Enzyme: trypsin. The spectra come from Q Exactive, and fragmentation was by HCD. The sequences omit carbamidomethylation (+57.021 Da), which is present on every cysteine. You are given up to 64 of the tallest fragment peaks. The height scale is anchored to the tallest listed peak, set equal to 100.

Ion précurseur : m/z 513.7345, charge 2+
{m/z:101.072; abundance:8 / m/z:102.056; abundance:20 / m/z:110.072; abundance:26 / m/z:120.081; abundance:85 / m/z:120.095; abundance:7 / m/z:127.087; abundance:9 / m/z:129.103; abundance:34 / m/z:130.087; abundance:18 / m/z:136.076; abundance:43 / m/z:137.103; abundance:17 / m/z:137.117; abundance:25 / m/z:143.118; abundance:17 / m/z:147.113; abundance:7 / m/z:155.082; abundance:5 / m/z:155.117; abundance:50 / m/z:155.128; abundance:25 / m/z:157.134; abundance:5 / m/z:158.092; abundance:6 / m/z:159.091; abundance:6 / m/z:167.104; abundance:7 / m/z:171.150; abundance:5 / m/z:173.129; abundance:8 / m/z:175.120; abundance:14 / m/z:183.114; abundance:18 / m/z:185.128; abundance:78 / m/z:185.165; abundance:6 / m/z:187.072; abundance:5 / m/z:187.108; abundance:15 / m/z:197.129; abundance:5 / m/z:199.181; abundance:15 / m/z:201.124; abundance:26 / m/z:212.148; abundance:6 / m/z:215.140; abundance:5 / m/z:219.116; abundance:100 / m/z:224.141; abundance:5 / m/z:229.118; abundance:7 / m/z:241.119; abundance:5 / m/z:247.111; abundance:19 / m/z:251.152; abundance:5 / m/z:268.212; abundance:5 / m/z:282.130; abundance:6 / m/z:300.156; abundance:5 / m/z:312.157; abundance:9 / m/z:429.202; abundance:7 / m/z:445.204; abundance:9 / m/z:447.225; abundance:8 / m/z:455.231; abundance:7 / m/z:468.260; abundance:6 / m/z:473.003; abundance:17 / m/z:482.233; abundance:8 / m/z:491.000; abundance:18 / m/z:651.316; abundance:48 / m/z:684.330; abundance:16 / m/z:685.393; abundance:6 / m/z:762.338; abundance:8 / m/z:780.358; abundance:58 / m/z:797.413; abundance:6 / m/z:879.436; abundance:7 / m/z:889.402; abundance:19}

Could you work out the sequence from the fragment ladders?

The precursor appears at m/z 513.7345 with charge 2+; its neutral mass is 1025.454 Da.

The y-ion series, read from the C-terminus, with a start of 19.018 (water plus a proton):
y1 185.128: +166.110 = R(+10.01)
y2 300.156: +115.028 = D
y3 447.225: +147.069 = F
y5 651.316: +204.091 = a gap that fits F + G (order open)
y6 780.358: +129.042 = E
y7 879.436: +99.078 = V
From: last y ion; to: whole peptide (MH+); difference: 147.03 = M(+15.99)

Combined: M[Oxidation]VE<204.091>FDR[Label:13C(6)15N(4)]. These steps give only the mass of each gap.

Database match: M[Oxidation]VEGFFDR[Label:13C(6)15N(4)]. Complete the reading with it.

204.091: GF, 204.090 by calculation
The peptide's calculated mass is 1025.452 Da.

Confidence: very strong
Annotated peaks: y1 = 185.128, y2 = 300.156, y3 = 447.225, y5 = 651.316, y6 = 780.358, y7 = 879.436, b2 = 247.111, b2-CH4SO = 183.114, b3-CH4SO = 312.157, a2 = 219.116, internal EG = 187.072, internal VE-CO = 201.124, internal VE = 229.118, immonium E = 102.056, immonium F = 120.081